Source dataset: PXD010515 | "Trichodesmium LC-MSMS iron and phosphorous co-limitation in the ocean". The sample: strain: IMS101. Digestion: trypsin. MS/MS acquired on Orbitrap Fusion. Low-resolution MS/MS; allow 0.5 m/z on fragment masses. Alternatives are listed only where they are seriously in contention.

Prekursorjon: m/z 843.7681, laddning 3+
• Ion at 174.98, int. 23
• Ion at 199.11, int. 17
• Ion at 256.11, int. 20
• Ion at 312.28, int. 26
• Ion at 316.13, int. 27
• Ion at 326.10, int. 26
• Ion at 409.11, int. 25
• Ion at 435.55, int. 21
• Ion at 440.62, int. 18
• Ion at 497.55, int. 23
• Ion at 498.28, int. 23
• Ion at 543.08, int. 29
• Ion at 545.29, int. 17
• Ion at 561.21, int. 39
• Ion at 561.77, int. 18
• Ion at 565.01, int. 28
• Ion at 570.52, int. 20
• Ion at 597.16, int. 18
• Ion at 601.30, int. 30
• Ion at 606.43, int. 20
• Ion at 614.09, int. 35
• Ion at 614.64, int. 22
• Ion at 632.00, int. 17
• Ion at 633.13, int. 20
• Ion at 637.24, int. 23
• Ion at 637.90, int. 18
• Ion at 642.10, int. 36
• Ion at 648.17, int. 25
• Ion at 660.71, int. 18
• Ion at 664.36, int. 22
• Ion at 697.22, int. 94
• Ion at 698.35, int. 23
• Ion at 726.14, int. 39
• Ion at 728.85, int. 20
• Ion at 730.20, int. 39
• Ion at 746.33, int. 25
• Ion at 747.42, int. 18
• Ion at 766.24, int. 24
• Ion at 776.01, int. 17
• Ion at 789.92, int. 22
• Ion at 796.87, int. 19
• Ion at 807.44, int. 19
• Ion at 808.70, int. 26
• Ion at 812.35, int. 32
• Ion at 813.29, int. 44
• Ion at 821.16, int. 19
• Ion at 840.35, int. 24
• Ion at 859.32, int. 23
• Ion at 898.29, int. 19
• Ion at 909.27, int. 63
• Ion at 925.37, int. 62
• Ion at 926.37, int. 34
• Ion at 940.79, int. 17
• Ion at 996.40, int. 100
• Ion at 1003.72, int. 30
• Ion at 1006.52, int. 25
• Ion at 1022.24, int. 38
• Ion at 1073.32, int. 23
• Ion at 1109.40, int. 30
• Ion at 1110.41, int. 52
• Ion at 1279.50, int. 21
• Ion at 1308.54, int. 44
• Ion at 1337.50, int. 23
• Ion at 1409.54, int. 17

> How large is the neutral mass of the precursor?
2528.282 Da, obtained as 3 × (m/z − 1.00728).

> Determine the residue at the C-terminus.
R (arginine).

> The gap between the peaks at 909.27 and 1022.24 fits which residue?
Between the peaks lies a gap of 112.97, matching leucine or isoleucine (L/I), for which the residue mass is 113.08.

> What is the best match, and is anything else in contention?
{"FPNSSVNYLVADLLALDAQWHR": 0.99}

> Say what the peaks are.
y1 (174.98); y2 (312.28); y3 (498.28); b10++ (561.21); b11++ (597.16); y5 (697.22); y5 M+1 (698.35); b7 (746.33); y6 (812.35); b16++ (859.32); b8 (909.27); y7 (925.37); y7 M+1 (926.37); y8 (996.40); b9 (1022.24); y9 (1109.40); y11 (1337.50)

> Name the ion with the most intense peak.
Ion: y8. m/z: 996.40. Corresponds to the last 8 residues (ALDAQWHR), charge 1+.

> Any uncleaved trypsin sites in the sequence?
No, none.

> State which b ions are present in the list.
b7, b8, b9, b10, b11 and b16.

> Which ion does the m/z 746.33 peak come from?
m/z 746.33, ion b7, the first 7 residues (FPNSSVN), charge 1+.